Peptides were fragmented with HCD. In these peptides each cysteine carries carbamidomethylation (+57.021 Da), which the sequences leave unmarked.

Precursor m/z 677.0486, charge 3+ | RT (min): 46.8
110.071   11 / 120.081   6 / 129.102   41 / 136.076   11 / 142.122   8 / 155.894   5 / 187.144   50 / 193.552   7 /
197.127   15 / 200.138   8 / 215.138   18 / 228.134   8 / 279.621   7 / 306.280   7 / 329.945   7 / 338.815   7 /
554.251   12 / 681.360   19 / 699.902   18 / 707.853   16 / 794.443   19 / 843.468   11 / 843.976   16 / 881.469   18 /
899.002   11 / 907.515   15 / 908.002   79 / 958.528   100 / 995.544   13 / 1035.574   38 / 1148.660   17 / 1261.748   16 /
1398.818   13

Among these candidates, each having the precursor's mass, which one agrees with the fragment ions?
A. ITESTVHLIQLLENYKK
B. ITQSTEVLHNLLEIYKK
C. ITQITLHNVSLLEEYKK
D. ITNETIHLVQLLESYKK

A
b and y ions matched: 13 for A, 4 for B, 4 for C and 3 for D.

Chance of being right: 99%
Assignments: 681.360 y5, 794.443 y6, 907.515 y7, 1035.574 y8, 1148.660 y9, 1261.748 y10, 1398.818 y11, 699.902 y11²⁺, 843.468 y14²⁺, 908.002 y15²⁺, 958.528 y16²⁺, 215.138 b2, 881.469 b8, 129.102 y1-H2O, 899.002 y15-H2O²⁺, 197.127 b2-H2O, 187.144 a2, 110.071 Imm-H, 136.076 Imm-Y, 843.976 y14²⁺ iso1